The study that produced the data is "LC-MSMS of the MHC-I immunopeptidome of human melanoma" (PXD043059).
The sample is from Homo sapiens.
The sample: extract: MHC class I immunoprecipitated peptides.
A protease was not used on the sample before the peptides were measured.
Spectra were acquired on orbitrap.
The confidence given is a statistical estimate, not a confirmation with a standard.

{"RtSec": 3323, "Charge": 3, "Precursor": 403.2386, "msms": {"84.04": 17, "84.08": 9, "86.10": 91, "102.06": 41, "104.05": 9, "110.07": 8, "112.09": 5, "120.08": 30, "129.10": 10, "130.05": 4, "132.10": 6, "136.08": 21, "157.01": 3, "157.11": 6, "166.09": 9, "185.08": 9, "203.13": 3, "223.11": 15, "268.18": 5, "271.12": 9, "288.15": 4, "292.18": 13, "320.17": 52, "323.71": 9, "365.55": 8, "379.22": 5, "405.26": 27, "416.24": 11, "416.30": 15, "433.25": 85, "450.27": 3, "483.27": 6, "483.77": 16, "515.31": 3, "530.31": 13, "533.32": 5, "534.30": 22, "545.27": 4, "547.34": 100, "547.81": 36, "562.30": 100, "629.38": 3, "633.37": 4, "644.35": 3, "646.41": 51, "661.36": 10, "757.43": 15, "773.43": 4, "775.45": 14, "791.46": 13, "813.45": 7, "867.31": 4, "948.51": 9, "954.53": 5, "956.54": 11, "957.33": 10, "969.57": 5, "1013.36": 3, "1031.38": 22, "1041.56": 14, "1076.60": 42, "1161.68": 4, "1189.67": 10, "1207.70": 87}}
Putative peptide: RYLEVMRKL, 0.99
Calculated mass: 1206.6907 Da
Explained intensity: 75%
Backbone bonds with an ion: 7 of 8
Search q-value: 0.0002
Source protein: Serine/threonine-protein phosphatase 2A activator (PTPA, Q15257)
Protein positions: 222-230
Species: Homo sapiens
Measured neutral mass: 1206.694 Da
Residues whose order the peaks leave open: R1-Y2
Peaks accounted for: b4 at 562.30, y4 at 547.34, imm(L/I) at 86.10, prec at 1207.70, b3 at 433.25, b2 at 320.17, y5 at 646.41, b8 at 1076.60, imm(E) at 102.06, a3 at 405.26, a4 at 534.30, imm(Y) at 136.08, imm(E-H2O) at 84.04, y6-H2O at 757.43, y3 at 416.30, y6 at 775.45, a2 at 292.18, y4-NH3 at 530.31, internal MRK at 416.24, b5 at 661.36, y5^2 at 323.71, b7 at 948.51, imm(K-NH3) at 84.08, imm(M) at 104.05, y1 at 132.10, imm(R-NH3) at 112.09, y6-H2O^2 at 379.22, b4-NH3 at 545.27, internal MR at 288.15, a5 at 633.37, internal VMRK at 515.31, y5-NH3 at 629.38